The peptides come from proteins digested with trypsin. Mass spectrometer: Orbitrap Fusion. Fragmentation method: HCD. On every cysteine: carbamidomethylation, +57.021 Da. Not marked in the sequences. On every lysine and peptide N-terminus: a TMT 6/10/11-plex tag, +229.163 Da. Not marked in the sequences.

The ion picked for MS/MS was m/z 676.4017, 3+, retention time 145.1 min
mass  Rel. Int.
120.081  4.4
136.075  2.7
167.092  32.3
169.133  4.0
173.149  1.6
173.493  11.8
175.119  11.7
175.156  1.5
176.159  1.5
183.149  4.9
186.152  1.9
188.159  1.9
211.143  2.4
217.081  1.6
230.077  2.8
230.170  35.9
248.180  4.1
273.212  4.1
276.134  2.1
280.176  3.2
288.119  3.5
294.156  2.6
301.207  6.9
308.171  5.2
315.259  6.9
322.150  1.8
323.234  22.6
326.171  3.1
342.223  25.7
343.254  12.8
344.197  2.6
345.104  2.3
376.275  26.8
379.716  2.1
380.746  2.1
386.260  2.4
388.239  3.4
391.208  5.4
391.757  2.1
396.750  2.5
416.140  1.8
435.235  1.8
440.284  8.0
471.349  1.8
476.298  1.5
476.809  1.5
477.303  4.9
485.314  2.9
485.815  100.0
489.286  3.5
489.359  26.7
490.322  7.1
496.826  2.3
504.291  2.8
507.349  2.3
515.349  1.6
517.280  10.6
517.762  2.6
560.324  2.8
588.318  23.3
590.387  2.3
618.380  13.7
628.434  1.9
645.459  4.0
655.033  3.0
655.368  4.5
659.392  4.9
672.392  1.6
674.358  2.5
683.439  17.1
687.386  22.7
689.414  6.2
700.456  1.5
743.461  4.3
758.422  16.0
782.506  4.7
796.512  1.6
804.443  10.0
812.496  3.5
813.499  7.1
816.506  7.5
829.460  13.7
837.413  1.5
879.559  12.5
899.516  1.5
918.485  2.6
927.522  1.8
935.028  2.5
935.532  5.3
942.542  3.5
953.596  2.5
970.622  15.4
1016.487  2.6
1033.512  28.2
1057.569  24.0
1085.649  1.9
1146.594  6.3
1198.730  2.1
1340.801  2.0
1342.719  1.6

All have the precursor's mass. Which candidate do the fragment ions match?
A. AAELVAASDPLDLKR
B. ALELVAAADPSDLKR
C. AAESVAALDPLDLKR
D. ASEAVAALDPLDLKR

Choice D (ASEAVAALDPLDLKR). The matched b and y ions number 10 for A, 5 for B, 16 for C and 18 for D.

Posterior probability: 99%
Fragment ions:
* 175.12 = y_1
* 645.46 = y_3
* 323.23 = y_3^2
* 380.75 = y_4^2
* 970.62 = y_6
* 485.82 = y_6^2
* 1085.65 = y_7
* 1198.73 = y_8
* 1340.80 = y_10
* 301.21 = b_1
* 388.24 = b_2
* 517.28 = b_3
* 588.32 = b_4
* 687.39 = b_5
* 758.42 = b_6
* 829.46 = b_7
* 942.54 = b_8
* 1057.57 = b_9
* 515.35 = y_2-NH3
* 628.43 = y_3-NH3
* 743.46 = y_4-NH3
* 953.60 = y_6-NH3
* 476.81 = y_6-H2O^2
* 477.30 = y_6-NH3^2
* 273.21 = a_1
* 489.29 = a_3
* 560.32 = a_4
* 659.39 = a_5
* 183.15 = internal PL-CO
* 211.14 = internal PL
* 217.08 = internal SE
* 288.12 = internal SEA
* 326.17 = internal LDP
* 471.35 = internal LK
* 796.51 = internal PLDLK
* 230.17 = whole tag